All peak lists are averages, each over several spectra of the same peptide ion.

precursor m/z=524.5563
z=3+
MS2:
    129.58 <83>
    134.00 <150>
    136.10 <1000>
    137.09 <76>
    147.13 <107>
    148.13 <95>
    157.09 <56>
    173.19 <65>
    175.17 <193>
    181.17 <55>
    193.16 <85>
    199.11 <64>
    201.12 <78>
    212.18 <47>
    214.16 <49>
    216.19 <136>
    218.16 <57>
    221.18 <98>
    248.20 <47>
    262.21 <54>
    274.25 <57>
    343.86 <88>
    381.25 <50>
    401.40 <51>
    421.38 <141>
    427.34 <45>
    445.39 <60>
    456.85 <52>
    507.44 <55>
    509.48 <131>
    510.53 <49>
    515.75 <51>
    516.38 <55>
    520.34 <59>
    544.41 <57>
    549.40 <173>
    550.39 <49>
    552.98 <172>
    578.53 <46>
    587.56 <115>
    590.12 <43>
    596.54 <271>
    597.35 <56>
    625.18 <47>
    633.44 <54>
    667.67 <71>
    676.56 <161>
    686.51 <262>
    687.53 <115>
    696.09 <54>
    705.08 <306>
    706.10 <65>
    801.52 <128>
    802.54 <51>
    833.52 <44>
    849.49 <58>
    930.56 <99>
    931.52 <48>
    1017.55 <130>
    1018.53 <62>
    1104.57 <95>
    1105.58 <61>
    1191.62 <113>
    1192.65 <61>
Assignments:
* 136.10 = immonium Y
* 705.08 = y12^2
* 596.54 = y10^2
* 686.51 = y5
* 175.17 = y1
* 549.40 = y4
* 552.98 = y9^2
* 676.56 = y11^2
* 421.38 = y3
* 509.48 = y8^2
* 1017.55 = y8
* 801.52 = y6
* 687.53 = y5 iso1
* 587.56 = y10-H2O^2
* 1191.62 = y10
* 930.56 = y7
* 221.18 = b2
* 1104.57 = y9
* 343.86 = y5^2
* 193.16 = a2
* 1018.53 = y8 iso1
* 1192.65 = y10 iso1
* 1105.58 = y9 iso1
* 274.25 = y2
* 456.85 = y7-H2O^2
* 802.54 = y6 iso1
* 401.40 = y6^2
* 381.25 = b3
* 550.39 = y4 iso1
* 931.52 = y7 iso1
Possible peptides:
  YGC[Carbamidomethyl]SSSEDHQFVR 0.99
Modifications: carbamidomethylation on C3; Calculated monoisotopic mass: 1570.6471 Da; Explained intensity: 67%; Bonds covered: 12 of 12

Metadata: This sample is of Zea mays origin. How were the ions fragmented? By HCD. The fragment scans are low resolution (about ±0.5 m/z).